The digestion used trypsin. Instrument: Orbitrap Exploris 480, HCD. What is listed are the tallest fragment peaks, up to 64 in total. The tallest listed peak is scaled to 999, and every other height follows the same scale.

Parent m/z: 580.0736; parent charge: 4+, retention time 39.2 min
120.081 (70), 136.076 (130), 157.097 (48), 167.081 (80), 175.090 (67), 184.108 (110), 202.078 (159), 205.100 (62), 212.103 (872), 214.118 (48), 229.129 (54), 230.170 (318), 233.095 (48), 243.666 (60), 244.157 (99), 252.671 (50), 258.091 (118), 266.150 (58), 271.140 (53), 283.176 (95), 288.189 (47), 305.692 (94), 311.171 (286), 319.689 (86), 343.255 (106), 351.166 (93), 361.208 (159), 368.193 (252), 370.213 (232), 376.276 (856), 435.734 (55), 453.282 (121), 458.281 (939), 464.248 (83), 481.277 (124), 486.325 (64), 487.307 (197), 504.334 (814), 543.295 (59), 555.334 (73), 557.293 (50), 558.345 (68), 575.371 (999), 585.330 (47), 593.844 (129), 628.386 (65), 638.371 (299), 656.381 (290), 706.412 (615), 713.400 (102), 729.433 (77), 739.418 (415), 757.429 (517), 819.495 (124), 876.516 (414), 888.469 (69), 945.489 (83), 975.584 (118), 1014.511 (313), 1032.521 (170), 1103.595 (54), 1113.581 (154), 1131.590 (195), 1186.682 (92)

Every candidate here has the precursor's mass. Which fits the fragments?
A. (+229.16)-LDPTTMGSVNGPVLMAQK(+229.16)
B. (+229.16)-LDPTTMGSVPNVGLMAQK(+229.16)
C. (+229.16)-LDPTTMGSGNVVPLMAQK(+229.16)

Candidate B: (+229.16)-LDPTTMGSVPNVGLMAQK(+229.16). A count of matched b and y ions gives 18 for A, 20 for B and 15 for C.

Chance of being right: 0.99
Labelled peaks:
157.097 → internal-VG
184.108 → internal-PN-CO
205.100 → internal-TM-CO
212.103 → internal-PN
214.118 → internal-NV
230.170 → intact tag
233.095 → internal-TM
244.157 → y(2)-NH3++
252.671 → y(2)++
271.140 → internal-NVG
288.189 → y(3)++
311.171 → internal-VPN
343.255 → b(1)
368.193 → internal-PNVG
376.276 → y(1)
458.281 → b(2)
481.277 → internal-PNVGL
486.325 → y(2)-H2O
487.307 → y(2)-NH3
504.334 → y(2)
555.334 → b(3)
558.345 → y(3)-NH3
575.371 → y(3)
585.330 → y(9)-NH3++
593.844 → y(9)++
628.386 → a(4)
638.371 → b(4)-H2O
656.381 → b(4)
706.412 → y(4)
729.433 → a(5)
739.418 → b(5)-H2O
757.429 → b(5)
819.495 → y(5)
876.516 → y(6)
888.469 → b(6)
945.489 → b(7)
975.584 → y(7)
1014.511 → b(8)-H2O
1032.521 → b(8)
1103.595 → a(9)
1113.581 → b(9)-H2O
1131.590 → b(9)
1186.682 → y(9)